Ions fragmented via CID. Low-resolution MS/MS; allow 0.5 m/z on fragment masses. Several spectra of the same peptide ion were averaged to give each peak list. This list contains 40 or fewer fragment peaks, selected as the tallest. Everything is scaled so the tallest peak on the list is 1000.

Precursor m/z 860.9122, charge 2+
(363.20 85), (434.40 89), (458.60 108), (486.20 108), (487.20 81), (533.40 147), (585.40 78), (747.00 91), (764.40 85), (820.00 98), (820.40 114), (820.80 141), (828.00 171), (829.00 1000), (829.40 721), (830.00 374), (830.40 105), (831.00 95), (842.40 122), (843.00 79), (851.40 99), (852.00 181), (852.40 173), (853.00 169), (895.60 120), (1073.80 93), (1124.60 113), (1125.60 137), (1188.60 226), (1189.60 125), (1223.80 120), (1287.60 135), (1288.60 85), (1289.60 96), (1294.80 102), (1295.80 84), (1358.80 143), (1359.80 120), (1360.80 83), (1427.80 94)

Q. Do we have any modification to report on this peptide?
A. Modified: yes (oxidation on M6).

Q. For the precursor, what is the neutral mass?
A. 1719.810 Da, which is the difference m/z − 1.00728 multiplied by 2.

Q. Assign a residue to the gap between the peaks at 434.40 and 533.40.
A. Difference 99.00, in line with valine (V) (residue mass 99.07).

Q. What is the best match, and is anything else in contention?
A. AREEVM[Oxidation]NLNDVASKE
How sure: very strong

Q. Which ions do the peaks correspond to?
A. 363.20 -> y3, 434.40 -> y4, 486.20 -> b4, 533.40 -> y5, 585.40 -> b5, 829.40 -> b7-NH3, 852.00 -> p-H2O++, 1073.80 -> b9, 1188.60 -> b10, 1189.60 -> b10 M+1, 1287.60 -> b11, 1288.60 -> b11 M+1, 1358.80 -> b12, 1359.80 -> b12 M+1, 1427.80 -> b13-H2O

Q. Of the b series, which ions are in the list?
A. b4, b5, b9, b10, b11 and b12.